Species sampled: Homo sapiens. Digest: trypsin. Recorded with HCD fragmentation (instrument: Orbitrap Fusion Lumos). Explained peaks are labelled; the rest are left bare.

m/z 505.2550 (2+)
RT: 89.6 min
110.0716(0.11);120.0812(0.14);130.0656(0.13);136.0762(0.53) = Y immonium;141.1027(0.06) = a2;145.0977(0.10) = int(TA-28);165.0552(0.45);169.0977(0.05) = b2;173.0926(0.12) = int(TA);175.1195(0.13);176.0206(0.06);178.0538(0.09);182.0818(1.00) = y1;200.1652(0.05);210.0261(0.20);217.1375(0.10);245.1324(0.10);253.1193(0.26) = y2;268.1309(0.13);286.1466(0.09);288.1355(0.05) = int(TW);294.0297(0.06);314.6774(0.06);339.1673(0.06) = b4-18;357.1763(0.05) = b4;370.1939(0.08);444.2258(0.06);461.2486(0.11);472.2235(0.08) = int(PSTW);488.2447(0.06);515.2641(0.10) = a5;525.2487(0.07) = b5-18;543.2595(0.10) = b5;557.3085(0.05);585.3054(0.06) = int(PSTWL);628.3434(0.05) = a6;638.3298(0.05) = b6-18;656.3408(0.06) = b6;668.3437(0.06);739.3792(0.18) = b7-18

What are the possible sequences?
APSTWLTAY
Posterior probability: 99%

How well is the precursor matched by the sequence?
Calculated m/z: 505.2531; error: +3.8 ppm.

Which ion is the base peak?
It is y1 at m/z 182.0818: the last residue (Y), charge 1+.